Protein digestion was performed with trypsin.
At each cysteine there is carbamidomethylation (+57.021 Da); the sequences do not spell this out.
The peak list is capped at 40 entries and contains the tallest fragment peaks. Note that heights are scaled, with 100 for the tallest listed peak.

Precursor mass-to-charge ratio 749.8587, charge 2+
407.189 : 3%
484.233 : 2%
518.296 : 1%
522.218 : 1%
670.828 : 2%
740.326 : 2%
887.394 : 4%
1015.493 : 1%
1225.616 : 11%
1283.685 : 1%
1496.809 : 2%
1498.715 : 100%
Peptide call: TGDPIKFAFDMEK (prob. 99%)
Modified residues: none
Molecular formula: C68H103N15O21S
Backbone bonds with an ion: 7 of 12
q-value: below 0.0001
Order not fixed by the main ion series: T1-G2, P4-I5, A8-F9, M11-K13
Peaks accounted for:
407.189 → y3
522.218 → y4
740.326 → y6
887.394 → y7
1015.493 → y8
1225.616 → y10
670.828 → y11++
484.233 → b5
1498.715 → prec